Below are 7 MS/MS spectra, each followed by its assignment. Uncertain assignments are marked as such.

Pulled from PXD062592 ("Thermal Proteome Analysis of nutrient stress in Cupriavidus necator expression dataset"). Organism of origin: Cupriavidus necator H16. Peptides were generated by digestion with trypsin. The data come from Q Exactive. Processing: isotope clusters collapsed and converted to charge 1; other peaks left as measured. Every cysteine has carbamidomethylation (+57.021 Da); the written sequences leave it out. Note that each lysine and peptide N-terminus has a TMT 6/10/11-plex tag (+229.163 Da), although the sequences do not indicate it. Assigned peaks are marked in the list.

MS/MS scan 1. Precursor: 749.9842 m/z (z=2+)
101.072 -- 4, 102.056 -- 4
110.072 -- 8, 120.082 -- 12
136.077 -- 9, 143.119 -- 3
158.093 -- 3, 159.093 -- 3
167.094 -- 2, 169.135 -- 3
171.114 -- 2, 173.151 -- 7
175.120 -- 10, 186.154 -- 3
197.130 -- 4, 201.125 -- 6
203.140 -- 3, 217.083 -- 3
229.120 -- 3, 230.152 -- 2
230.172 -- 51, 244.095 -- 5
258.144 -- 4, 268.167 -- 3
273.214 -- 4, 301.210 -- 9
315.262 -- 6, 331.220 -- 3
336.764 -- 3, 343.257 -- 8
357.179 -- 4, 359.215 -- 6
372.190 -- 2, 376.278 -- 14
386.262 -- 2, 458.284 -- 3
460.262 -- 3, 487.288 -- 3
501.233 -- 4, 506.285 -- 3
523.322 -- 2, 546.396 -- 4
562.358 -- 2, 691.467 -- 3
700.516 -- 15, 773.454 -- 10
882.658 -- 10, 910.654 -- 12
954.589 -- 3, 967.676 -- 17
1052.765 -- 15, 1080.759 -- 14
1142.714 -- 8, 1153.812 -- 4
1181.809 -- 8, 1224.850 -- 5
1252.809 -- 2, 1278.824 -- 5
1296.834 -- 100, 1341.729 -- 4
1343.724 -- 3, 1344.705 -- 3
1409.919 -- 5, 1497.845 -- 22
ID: none found
Measured neutral mass: 1497.954 Da

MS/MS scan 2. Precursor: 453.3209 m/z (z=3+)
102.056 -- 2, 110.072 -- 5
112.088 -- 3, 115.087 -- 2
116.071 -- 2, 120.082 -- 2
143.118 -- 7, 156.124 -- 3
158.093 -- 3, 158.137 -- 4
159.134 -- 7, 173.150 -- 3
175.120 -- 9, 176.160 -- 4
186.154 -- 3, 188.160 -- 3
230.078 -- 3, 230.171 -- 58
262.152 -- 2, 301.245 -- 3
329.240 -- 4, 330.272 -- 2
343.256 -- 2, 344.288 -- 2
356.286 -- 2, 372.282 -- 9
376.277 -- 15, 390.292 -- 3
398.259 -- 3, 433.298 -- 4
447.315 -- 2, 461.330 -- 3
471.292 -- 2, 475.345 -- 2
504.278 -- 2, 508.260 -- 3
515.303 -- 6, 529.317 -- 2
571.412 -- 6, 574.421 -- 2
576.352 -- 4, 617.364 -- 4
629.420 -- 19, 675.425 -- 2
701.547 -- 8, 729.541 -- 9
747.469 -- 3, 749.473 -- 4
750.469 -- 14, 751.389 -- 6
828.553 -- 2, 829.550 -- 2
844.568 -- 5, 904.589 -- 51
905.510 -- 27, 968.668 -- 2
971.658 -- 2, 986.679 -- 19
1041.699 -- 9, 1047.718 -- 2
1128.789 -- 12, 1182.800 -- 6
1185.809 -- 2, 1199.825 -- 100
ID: no confident match
Measured neutral mass: 1356.941 Da

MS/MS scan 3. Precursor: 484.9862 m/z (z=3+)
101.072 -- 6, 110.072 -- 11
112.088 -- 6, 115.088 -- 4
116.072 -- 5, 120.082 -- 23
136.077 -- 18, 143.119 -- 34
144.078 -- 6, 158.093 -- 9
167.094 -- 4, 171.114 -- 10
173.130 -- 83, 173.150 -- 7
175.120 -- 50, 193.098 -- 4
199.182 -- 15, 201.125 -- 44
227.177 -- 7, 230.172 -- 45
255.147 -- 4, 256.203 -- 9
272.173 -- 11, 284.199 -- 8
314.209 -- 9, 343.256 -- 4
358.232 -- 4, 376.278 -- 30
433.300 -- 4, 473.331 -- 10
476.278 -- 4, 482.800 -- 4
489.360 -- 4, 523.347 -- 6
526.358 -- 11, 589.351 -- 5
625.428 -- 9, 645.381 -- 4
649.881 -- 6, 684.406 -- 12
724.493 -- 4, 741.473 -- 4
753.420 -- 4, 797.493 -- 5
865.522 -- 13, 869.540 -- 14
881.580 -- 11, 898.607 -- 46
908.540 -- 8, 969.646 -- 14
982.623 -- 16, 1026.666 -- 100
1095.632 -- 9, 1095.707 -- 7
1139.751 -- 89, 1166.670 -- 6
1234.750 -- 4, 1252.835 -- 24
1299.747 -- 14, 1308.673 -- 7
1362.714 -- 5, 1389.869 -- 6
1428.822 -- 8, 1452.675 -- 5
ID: unknown
Measured neutral mass: 1451.937 Da

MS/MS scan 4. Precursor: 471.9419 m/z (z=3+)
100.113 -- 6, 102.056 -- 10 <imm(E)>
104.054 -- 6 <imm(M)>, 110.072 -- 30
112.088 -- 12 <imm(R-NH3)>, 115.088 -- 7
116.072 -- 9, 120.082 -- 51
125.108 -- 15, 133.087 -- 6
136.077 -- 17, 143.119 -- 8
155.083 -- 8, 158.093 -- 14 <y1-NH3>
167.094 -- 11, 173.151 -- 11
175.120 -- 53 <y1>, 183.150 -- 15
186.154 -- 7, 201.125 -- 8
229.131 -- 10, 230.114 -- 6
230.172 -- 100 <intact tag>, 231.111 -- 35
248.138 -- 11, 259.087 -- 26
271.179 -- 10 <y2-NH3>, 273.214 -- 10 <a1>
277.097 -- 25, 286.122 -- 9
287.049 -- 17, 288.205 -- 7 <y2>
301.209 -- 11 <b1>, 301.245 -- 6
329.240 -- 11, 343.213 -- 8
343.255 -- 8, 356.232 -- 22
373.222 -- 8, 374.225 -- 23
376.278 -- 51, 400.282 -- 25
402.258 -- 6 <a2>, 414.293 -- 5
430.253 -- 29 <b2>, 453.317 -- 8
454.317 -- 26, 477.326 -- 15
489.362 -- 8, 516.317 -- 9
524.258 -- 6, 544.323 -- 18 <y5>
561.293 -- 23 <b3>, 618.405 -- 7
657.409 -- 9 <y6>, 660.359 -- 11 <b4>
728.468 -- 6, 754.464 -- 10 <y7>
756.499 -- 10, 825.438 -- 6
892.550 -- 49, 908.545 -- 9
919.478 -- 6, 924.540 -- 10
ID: AEMVPIAANLR
ID confidence: 0.95
Bonds covered: 8 of 10; Protein's organism: Cupriavidus necator; Measured neutral mass: 1412.804 Da

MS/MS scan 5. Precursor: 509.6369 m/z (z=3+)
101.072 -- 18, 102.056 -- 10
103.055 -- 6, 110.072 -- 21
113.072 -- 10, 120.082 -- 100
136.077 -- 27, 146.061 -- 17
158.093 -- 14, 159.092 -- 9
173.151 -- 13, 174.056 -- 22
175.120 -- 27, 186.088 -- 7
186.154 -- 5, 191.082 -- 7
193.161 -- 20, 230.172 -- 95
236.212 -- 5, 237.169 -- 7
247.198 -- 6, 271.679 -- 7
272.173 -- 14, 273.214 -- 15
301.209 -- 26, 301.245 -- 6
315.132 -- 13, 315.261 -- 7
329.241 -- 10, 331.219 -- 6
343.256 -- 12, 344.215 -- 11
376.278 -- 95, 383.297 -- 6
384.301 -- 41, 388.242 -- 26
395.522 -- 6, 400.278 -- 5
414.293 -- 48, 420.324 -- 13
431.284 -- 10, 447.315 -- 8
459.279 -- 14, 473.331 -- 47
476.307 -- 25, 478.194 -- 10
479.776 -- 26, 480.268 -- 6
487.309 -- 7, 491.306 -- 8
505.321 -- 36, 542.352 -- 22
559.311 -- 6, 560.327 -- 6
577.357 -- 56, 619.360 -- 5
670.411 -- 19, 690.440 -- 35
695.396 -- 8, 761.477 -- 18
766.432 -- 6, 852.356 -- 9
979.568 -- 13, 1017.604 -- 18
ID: no reliable match
Measured neutral mass: 1525.889 Da

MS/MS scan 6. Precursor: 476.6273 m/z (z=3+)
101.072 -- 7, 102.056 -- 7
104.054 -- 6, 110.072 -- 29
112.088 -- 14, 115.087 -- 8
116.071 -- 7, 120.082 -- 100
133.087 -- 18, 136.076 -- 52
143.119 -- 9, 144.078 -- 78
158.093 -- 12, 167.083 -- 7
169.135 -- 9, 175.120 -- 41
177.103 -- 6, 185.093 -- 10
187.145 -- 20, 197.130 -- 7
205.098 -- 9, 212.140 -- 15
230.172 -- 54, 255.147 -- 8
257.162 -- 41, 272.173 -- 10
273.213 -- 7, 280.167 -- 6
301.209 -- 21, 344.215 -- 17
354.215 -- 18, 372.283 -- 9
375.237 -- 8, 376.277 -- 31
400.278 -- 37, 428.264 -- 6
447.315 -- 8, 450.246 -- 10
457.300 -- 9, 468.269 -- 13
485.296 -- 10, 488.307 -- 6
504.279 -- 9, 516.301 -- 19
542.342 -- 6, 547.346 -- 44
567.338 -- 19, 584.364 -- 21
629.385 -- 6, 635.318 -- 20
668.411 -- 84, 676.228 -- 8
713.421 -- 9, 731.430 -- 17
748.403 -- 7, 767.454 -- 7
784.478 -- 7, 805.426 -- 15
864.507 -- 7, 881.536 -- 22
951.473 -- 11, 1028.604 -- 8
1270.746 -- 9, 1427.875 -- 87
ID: unidentified
Measured neutral mass: 1426.860 Da

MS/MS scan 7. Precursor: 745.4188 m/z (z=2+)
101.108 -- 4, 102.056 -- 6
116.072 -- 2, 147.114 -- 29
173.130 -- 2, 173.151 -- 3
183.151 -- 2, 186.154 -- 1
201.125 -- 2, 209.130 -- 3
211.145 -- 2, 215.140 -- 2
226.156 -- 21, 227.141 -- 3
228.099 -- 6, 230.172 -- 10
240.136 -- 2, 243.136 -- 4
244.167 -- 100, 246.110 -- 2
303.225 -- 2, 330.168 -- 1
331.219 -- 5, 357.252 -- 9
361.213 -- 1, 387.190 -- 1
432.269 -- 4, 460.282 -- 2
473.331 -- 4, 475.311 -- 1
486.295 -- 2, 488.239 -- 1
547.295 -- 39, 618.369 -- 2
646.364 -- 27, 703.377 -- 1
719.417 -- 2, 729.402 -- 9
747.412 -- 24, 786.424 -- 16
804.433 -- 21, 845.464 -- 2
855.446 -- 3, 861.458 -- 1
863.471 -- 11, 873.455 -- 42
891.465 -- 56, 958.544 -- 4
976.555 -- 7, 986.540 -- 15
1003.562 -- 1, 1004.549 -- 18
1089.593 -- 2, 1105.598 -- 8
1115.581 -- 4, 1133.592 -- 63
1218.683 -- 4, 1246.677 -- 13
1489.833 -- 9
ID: not identified
Measured neutral mass: 1488.823 Da